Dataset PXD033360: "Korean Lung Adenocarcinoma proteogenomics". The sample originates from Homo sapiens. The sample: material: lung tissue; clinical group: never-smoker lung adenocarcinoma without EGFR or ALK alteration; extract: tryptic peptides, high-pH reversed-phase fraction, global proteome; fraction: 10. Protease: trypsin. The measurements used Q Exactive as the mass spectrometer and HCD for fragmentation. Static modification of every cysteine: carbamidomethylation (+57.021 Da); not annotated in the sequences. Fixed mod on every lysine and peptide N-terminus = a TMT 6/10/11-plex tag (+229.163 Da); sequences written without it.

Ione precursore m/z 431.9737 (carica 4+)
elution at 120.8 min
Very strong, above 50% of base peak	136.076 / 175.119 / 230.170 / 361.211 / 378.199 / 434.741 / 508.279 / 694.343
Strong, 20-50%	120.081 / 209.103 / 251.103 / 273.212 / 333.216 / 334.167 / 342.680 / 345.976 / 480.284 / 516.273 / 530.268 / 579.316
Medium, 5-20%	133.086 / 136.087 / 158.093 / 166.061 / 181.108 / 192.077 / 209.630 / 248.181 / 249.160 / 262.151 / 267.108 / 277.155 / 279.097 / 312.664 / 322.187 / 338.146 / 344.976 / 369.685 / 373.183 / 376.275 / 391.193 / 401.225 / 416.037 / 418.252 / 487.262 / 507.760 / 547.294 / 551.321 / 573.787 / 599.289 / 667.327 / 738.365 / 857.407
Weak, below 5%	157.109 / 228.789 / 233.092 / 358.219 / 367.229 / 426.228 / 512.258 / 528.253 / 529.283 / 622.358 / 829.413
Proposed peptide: MFADYLAHESRR (confidence 99%)
Formula: C73[13C]4H118N21[15N]O21S
Calculated monoisotopic mass: 1723.8667 Da
Mass error: -0.6 ppm
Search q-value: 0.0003
Taxon: Homo sapiens
Explained peaks: 120.081 (imm. F), 136.076 (imm. Y), 157.109 (y1-H2O), 158.093 (y1-NH3), 175.119 (y1), 181.108 (int(AH-CO)), 209.103 (int(AH)), 209.630 (y3(2+)), 228.789 (y5(3+)), 230.170 (tag ion), 249.160 (int(YL-CO)), 251.103 (int(DY-CO)), 267.108 (int(HE)), 277.155 (int(YL)), 279.097 (int(DY)), 322.187 (int(LAH)), 333.216 (a1), 334.167 (y5-NH3(2+)), 338.146 (int(AHE)), 342.680 (y5(2+)), 361.211 (b1), 369.685 (y6-NH3(2+)), 373.183 (int(ESR)), 378.199 (y6(2+)), 401.225 (y3-NH3), 418.252 (y3), 426.228 (y7-NH3(2+)), 434.741 (y7(2+)), 480.284 (a2), 507.760 (y8-NH3(2+)), 508.279 (b2), 516.273 (y8(2+)), 529.283 (y4-H2O), 530.268 (y4-NH3), 547.294 (y4), 551.321 (a3), 573.787 (y9(2+)), 579.316 (b3), 667.327 (y5-NH3), 694.343 (b4), 738.365 (y6-NH3), 829.413 (a5), 857.407 (b5)